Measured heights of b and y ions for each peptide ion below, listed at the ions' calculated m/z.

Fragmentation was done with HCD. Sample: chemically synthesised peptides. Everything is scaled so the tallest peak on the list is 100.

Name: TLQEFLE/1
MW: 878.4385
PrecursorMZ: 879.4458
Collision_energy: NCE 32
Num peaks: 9
148.060 7 y1
215.139 63 b2
261.145 22 y2
343.198 84 b3
408.213 9 y3
472.240 100 b4
619.309 28 b5
665.314 10 y5
732.393 5 b6

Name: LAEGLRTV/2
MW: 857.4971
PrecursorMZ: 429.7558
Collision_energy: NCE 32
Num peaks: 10
118.086 12 y1
185.128 35 b2
219.134 3 y2
314.171 1 b3
375.235 6 y3
488.319 5 y4
545.341 58 y5
674.383 100 y6
741.425 8 b7
745.420 69 y7

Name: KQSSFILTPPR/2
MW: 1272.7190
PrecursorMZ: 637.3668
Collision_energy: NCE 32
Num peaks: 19
175.119 7 y1
257.161 12 b2
272.172 3 y2
344.193 5 b3
369.224 44 y3
431.225 2 b4
453.258 1 b8²⁺
470.272 22 y4
573.319 1 y10²⁺
578.293 5 b5
583.356 31 y5
691.377 6 b6
696.440 23 y6
804.461 4 b7
843.509 17 y7
905.509 6 b8
930.541 24 y8
1017.573 100 y9
1145.631 46 y10

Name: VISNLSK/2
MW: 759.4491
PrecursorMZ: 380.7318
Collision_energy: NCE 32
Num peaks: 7
147.113 13 y1
213.160 10 b2
234.145 49 y2
347.229 22 y3
461.272 8 y4
548.304 100 y5
661.388 32 y6

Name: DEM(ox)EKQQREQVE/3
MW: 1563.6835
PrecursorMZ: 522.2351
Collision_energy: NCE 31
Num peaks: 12
148.060 77 y1
245.077 21 b2
247.129 15 y2
392.112 12 b3
521.155 5 b4
531.238 4 b8²⁺
587.297 14 y9²⁺
595.759 15 b9²⁺
659.788 100 b10²⁺
660.814 60 y10²⁺
709.322 36 b11²⁺
788.390 5 y6

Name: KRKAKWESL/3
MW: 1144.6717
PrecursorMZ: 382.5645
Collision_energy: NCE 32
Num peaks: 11
132.102 100 y1
219.134 30 y2
285.203 15 b2
306.719 8 b5²⁺
399.758 26 b6²⁺
413.298 4 b3
464.280 35 b7²⁺
484.335 20 b4
507.796 68 b8²⁺
612.430 22 b5
798.510 5 b6

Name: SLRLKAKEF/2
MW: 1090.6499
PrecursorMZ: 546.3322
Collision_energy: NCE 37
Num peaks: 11
166.086 100 y1
201.123 18 b2
357.224 37 b3
399.271 81 b7²⁺
423.224 13 y3
463.793 81 b8²⁺
470.309 15 b4
598.404 73 b5
669.441 67 b6
797.536 79 b7
926.578 13 b8

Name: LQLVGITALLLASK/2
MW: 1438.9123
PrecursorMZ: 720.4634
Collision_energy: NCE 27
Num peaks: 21
147.113 3 y1
234.145 3 y2
242.150 100 b2
305.182 7 y3
355.234 61 b3
418.266 6 y4
454.302 13 b4
511.324 5 b5
531.350 5 y5
624.408 6 b6
644.434 5 y6
663.921 1 y13²⁺
715.471 10 y7
796.493 1 b8
816.519 32 y8
909.577 2 b9
929.603 11 y9
986.624 82 y10
1022.661 2 b10
1085.693 50 y11
1198.777 57 y12

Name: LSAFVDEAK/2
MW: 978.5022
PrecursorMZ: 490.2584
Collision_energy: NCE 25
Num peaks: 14
147.113 2 y1
201.123 43 b2
218.150 7 y2
272.160 6 b3
347.193 4 y3
354.682 3 y6²⁺
390.200 4 y7²⁺
419.229 3 b4
433.716 2 y8²⁺
462.219 12 y4
561.288 32 y5
708.356 45 y6
779.393 100 y7
866.425 72 y8

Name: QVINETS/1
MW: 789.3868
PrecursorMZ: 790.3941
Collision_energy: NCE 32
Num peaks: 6
207.098 8 y2
228.134 100 b2
341.218 22 b3
450.183 6 y4
455.261 7 b4
584.304 10 b5

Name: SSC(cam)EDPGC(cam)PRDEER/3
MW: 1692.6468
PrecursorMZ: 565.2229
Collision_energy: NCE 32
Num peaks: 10
175.071 3 b2
175.119 3 y1
304.162 5 y2
401.196 2 y6²⁺
433.204 2 y3
509.722 3 y8²⁺
558.249 100 y9²⁺
615.762 9 y10²⁺
680.283 11 y11²⁺
760.299 11 y12²⁺